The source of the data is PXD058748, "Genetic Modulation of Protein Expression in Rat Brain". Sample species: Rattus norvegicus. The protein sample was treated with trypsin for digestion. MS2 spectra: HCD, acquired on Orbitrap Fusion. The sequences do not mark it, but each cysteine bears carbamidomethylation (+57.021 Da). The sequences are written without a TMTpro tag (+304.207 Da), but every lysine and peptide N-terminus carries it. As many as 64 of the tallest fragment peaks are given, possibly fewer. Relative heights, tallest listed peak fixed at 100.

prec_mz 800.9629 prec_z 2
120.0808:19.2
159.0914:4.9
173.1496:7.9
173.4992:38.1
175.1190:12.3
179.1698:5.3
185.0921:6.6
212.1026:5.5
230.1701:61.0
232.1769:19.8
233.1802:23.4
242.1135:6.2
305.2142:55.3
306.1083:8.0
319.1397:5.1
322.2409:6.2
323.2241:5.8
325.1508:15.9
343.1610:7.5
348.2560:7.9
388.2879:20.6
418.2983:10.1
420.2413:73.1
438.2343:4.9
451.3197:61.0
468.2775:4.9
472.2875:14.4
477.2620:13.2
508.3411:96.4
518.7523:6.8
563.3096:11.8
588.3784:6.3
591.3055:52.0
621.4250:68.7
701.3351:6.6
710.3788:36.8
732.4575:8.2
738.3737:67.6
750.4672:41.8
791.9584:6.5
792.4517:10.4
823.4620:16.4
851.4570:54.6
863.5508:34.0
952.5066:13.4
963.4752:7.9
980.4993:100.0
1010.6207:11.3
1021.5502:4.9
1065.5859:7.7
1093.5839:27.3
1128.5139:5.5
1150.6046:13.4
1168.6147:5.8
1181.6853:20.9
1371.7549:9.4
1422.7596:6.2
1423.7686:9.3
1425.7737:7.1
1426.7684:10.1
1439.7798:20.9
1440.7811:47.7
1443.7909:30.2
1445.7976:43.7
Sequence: DGNFLELGK
Estimated confidence: 0.99
Modifications: only the fixed ones; Calculated mass: 1599.9118 Da; Intensity explained: 64%; Cleavages seen: 8 of 8; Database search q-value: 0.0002; Source protein: Voltage-dependent calcium channel subunit alpha-2/delta-3 (Cacna2d3, Q8CFG5); Location: 142-150; Organism: Rattus norvegicus; Observed mass: 1599.911 Da; Order taken from the database: none
Peak labels: {"980.4993": "b6", "508.3411": "y2", "420.2413": "b1", "621.4250": "y3", "738.3737": "b4", "451.3197": "y1", "305.2142": "tag ion", "851.4570": "b5", "591.3055": "b3", "750.4672": "y4", "710.3788": "a4", "863.5508": "y5", "1093.5839": "b7", "1181.6853": "y8", "120.0808": "F immonium", "823.4620": "a5", "1150.6046": "b8", "952.5066": "a6", "477.2620": "b2", "563.3096": "a3", "1010.6207": "y6", "792.4517": "parent-NH3^2+", "732.4575": "y4-H2O", "963.4752": "b6-NH3", "1065.5859": "a7", "791.9584": "parent-H2O^2+", "319.1397": "GNF internal"}